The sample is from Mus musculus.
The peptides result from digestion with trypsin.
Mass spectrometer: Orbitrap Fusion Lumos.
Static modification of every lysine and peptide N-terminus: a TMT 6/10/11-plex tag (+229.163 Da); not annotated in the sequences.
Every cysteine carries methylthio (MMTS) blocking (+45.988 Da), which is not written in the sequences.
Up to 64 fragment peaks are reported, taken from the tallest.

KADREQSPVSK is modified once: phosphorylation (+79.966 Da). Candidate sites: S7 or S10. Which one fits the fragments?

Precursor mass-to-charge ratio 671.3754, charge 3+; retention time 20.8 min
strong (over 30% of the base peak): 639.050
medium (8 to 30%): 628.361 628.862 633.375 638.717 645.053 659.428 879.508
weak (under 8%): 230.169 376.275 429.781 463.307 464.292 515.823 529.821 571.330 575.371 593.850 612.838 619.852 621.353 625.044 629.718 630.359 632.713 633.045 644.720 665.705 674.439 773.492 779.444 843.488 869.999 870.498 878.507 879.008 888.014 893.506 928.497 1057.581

The signal assigned to y(2) at 463.307 and y(4) at 659.428 is compatible with S7 and not with S10. S7 carries the modification: KADREQS(ph)PVSK.

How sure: 0.99
Peaks accounted for: 638.717: precursor-H3PO4^3, 628.862: b(7)-H3PO4^2 13C, 628.361: b(7)-H3PO4^2, 659.428: y(4), 230.169: tag ion, 665.705: precursor-NH3^3, 463.307: y(2), 376.275: y(1), 529.821: b(5)^2, 773.492: b(3), 571.330: y(8)-H3PO4^2, 593.850: b(6)^2